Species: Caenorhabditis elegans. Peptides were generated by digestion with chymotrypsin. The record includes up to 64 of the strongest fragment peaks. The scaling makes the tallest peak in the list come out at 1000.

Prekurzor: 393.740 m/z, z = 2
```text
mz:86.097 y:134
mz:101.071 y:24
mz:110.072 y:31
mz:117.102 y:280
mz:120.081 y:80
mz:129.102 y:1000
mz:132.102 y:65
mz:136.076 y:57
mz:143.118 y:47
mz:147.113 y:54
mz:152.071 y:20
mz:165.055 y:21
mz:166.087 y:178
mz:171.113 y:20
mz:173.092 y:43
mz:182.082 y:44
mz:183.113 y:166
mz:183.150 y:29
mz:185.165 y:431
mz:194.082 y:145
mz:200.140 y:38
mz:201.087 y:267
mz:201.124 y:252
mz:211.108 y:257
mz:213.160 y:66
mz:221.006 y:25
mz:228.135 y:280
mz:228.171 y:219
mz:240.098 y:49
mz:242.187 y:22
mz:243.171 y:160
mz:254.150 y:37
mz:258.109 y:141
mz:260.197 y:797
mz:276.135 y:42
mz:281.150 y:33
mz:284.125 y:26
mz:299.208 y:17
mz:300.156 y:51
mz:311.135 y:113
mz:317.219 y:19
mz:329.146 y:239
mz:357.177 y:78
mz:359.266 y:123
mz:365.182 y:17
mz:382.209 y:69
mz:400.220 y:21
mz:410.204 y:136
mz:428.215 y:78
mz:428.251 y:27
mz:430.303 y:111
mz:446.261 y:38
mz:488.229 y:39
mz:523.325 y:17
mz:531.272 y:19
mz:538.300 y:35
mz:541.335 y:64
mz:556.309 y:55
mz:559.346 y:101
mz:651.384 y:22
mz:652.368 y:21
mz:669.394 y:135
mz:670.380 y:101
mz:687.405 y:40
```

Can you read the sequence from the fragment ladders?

Precursor m/z 393.740, charge 2+, neutral mass 785.465 Da.

Reading the y ions from the C-terminus, with water plus a proton (19.018) as the start:
y1 132.102: +113.084 = L/I
y2 260.197: +128.095 = K
y3 359.266: +99.069 = V
y4 430.303: +71.037 = A
y5 559.346: +129.043 = E
y6 687.405: +128.059 = Q
MH+ - last y ion: 99.07 = V

b ladder from the N-terminus, baseline proton = 1.007:
b2 228.135: +227.128 = possibly A + R, or L/I + N, or Q + V
b3 357.177: +129.042 = E
b4 428.215: +71.038 = A
From the last b ion up to MH+ less water: 340.25 = an unresolved gap

Calculated mass 785.465 Da; matched peptide VQEAVKL. The masses do not tell L from I, so that choice is not read from the ladders.

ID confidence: 0.99
Matched peaks:
| m/z | ion |
|---|---|
| 260.197 | y_2 |
| 228.135 | b_2 |
| 211.108 | b_2-NH3 |
| 329.146 | internal QEA |
| 243.171 | y_2-NH3 |
| 410.204 | b_4-H2O |
| 669.394 | y_6-H2O |
| 86.097 | imm. L/I |
| 359.266 | y_3 |
| 311.135 | internal QEA-H2O |
| 430.303 | y_4 |
| 559.346 | y_5 |
| 670.380 | y_6-NH3 |
| 428.215 | b_4 |
| 357.177 | b_3 |
| 132.102 | y_1 |
| 541.335 | y_5-H2O |
| 300.156 | internal EAV |
| 687.405 | y_6 |
| 200.140 | a_2 |
| 428.251 | internal EAVK |
| 101.071 | imm. Q |
| 242.187 | y_2-H2O |
| 400.220 | a_4 |
| 299.208 | internal AVK |